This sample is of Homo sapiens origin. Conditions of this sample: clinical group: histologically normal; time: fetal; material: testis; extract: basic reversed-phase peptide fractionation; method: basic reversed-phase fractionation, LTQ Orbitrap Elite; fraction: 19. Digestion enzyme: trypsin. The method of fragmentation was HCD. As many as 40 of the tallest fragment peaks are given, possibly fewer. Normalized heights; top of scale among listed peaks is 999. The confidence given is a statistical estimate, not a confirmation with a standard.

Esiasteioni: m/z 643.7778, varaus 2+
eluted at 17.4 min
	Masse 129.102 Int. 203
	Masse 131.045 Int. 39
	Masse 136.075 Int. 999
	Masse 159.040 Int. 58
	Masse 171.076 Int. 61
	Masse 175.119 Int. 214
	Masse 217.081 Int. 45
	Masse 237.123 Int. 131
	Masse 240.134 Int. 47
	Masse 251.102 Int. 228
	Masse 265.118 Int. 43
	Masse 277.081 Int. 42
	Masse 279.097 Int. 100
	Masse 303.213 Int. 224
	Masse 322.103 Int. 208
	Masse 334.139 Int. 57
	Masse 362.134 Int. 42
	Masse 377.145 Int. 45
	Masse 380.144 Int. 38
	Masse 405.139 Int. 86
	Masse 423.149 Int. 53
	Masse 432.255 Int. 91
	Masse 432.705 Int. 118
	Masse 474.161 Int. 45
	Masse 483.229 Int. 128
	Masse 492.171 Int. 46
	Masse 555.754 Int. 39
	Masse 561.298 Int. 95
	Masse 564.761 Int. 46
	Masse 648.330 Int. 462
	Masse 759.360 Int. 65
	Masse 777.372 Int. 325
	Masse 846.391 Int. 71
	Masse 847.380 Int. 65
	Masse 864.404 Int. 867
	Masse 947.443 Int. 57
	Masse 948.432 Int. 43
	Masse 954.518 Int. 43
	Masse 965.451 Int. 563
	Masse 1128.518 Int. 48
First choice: (+43.01)-DYTSESEEKR
Certainty: 99%
Formula: C51H79N15O24
Monoisotopic mass: 1285.5422 Da
Precursor mass error: -0.9 ppm
Intensity explained: 85%
Source protein: Protein Aster-B (GRAMD1B, Q3KR37)
Position in protein: 725-734
Taxon: Homo sapiens
Precursor neutral mass: 1285.541 Da
Order not shown by the fragments: none
Interpreted peaks:
175.119	y1
303.213	y2
432.255	y3
561.298	y4
648.330	y5
777.372	y6
864.404	y7
432.705	y7²⁺
965.451	y8
483.229	y8²⁺
1128.518	y9
564.761	y9²⁺
159.040	b1
322.103	b2
423.149	b3
759.360	y6-H2O
846.391	y7-H2O
847.380	y7-NH3
947.443	y8-H2O
948.432	y8-NH3
555.754	y9-H2O²⁺
405.139	b3-H2O
492.171	b4-H2O
131.045	a1
217.081	internal SE
237.123	internal YT-CO
265.118	internal YT
136.075	Imm-Y